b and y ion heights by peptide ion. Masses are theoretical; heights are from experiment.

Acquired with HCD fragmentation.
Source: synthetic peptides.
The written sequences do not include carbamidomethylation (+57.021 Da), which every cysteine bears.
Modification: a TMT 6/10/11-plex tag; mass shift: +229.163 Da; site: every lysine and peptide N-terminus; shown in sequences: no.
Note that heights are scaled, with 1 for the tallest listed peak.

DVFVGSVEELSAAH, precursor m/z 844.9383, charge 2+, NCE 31
156.077(1.00) (y1+)
227.114(0.40) (y2+)
298.151(0.15) (y3+)
345.197(0.11) (b1+)
385.183(0.20) (y4+)
444.266(0.15) (b2+)
498.267(0.08) (y5+)
591.334(0.22) (b3+)
627.310(0.04) (y6+)
690.402(0.28) (b4+)
747.424(0.10) (b5+)
756.352(0.03) (y7+)
834.456(0.20) (b6+)
933.524(0.22) (b7+)
999.474(0.05) (y10+)
1062.567(0.20) (b8+)
1098.543(0.02) (y11+)
1191.609(0.30) (b9+)
1245.611(0.02) (y12+)
1304.694(0.15) (b10+)
1391.726(0.12) (b11+)
1462.763(0.08) (b12+)
1533.800(0.15) (b13+)

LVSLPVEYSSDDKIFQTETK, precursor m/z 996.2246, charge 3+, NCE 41
343.254(0.92) (b1+)
376.276(0.33) (y1+)
442.323(0.56) (b2+)
477.323(0.25) (y2+)
529.355(1.00) (b3+)
606.366(0.10) (y3+)
642.439(0.39) (b4+)
707.414(0.18) (y4+)
726.945(0.17) (y8++)
784.458(0.05) (y9++)
835.472(0.08) (y5+)
838.560(0.06) (b6+)
946.524(0.03) (b13++)
967.603(0.05) (b7+)
982.541(0.16) (y6+)
1010.536(0.03) (y13++)
1095.625(0.05) (y7+)
1173.117(0.04) (y16++)

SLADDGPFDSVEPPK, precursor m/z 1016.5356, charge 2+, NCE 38
317.202(0.31) (b1+)
376.276(0.77) (y1+)
430.286(0.24) (b2+)
473.328(0.45) (y2+)
501.323(0.17) (b3+)
570.381(1.00) (y3+)
616.350(0.33) (b4+)
699.424(0.07) (y4+)
731.377(0.51) (b5+)
788.399(0.15) (b6+)
885.524(0.05) (y6+)
1032.520(0.02) (b8+)
1147.547(0.12) (b9+)
1234.579(0.06) (b10+)
1301.694(0.02) (y10+)
1333.647(0.03) (b11+)
1462.690(0.05) (b12+)

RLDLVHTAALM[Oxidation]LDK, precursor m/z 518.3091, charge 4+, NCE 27
302.697(0.06) (y3++)
307.695(0.07) (b3++)
355.552(0.07) (b7+++)
376.215(0.20) (y4++)
376.276(0.31) (y1+)
379.231(0.20) (b8+++)
402.910(0.70) (b9+++)
413.771(0.01) (b5++)
432.757(0.08) (y5++)
440.605(0.41) (b10+++)
482.301(0.09) (b6++)
489.617(1.00) (b11+++)
491.303(0.72) (y2+)
527.311(0.05) (b12+++)
532.824(0.06) (b7++)
565.654(0.08) (b13+++)
568.343(0.20) (b8++)
603.861(0.69) (b9++)
604.387(0.85) (y3+)
614.382(0.02) (b3+)
660.404(0.35) (b10++)
733.921(0.18) (b11++)
751.422(0.10) (y4+)
864.506(0.01) (y5+)